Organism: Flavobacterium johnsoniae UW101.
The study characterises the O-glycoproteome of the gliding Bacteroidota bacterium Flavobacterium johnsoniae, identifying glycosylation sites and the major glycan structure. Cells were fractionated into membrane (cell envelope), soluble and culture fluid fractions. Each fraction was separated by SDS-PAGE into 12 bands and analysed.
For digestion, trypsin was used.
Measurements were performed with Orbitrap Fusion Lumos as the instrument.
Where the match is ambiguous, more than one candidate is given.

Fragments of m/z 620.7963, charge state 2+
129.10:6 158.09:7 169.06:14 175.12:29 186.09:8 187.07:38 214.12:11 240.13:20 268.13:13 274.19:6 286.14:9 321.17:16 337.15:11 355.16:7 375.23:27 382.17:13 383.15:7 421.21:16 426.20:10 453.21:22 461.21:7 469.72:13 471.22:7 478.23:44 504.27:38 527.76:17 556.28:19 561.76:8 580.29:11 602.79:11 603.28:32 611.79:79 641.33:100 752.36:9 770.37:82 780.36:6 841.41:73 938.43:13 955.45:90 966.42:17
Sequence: EGVNAEHETVR - almost certain
Formula: C50H81N17O20; Theoretical neutral mass: 1239.5844 Da; Precursor mass error: -5.1 ppm; Bond coverage: 10 of 10; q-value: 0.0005; Organism: Flavobacterium johnsoniae; Order taken from the database: none
Explained peaks: {"y1": 175.12, "y2": 274.19, "y3": 375.23, "y4": 504.27, "y5": 641.33, "y5^2": 321.17, "y6": 770.37, "y7": 841.41, "y7^2": 421.21, "y8": 955.45, "y8^2": 478.23, "y9^2": 527.76, "y10^2": 556.28, "b2": 187.07, "b3": 286.14, "b5": 471.22, "y1-NH3": 158.09, "y6-H2O": 752.36, "y8-NH3": 938.43, "y8-NH3^2": 469.72, "b2-H2O": 169.06, "b3-H2O": 268.13, "b4-H2O": 382.17, "b4-NH3": 383.15, "b5-H2O": 453.21, "precursor-H2O^2": 611.79, "NA internal": 186.09, "VN internal": 214.12}